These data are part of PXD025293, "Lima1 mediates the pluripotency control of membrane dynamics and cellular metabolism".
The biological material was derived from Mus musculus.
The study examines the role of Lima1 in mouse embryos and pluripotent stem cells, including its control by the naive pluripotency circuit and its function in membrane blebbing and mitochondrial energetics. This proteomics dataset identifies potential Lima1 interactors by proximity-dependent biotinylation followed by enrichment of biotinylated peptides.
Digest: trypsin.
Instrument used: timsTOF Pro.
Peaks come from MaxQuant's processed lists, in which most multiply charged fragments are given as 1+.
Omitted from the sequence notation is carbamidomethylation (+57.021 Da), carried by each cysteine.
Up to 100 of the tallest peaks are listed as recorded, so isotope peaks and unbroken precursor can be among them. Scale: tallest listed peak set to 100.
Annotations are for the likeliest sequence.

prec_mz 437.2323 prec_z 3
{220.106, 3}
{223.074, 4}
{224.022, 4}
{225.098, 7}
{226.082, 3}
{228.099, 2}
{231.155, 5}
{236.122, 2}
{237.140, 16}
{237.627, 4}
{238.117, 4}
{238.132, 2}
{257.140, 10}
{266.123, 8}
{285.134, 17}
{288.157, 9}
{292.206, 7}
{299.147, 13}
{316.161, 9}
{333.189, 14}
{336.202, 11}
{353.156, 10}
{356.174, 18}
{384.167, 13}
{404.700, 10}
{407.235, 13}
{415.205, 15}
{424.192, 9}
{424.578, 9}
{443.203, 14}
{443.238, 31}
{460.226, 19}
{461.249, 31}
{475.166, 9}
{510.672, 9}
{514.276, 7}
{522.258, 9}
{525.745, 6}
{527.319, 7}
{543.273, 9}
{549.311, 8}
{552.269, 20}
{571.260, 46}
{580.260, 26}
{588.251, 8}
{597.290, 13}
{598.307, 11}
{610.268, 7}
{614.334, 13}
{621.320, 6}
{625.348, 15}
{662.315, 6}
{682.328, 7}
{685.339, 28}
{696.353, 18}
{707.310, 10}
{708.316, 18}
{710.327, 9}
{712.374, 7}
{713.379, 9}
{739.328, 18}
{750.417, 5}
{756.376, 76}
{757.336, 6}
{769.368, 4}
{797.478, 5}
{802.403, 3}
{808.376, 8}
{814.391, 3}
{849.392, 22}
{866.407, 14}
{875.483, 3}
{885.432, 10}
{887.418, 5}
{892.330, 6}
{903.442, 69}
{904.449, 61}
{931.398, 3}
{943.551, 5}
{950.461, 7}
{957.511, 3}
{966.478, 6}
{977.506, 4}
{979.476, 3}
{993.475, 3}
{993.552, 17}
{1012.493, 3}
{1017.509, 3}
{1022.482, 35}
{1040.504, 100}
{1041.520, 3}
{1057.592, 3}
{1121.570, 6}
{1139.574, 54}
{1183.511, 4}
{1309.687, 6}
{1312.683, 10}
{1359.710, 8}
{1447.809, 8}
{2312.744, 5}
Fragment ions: y2+ at 333.189, y3+ at 461.249, y4+ at 598.307, y5+ at 685.339, y6+ at 756.376, y7+ at 903.442, y8+ at 1040.504, y9+ at 1139.574, b4+ at 407.235, b6+ at 625.348, b7+ at 712.374, y2-NH3+ at 316.161, y3-H2O+ at 443.238, y7-H2O+ at 885.432, y8-H2O+ at 1022.482, y9-H2O+ at 1121.570, int. VVH at 336.202, int. SHQ at 353.156, int. ASHQ at 424.192, int. HFAS at 443.203, y7+ iso1 at 904.449
Best hit: AVVHFASHQWK (0.99)
Molecular formula: C62H88N18O14
Backbone bonds with an ion: 8 of 10
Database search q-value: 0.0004
From protein: Large ribosomal subunit protein bL21m (Mrpl21, Q9D1N9)
Residues: 101-111
Order taken from the database: A1-V2, W10-K11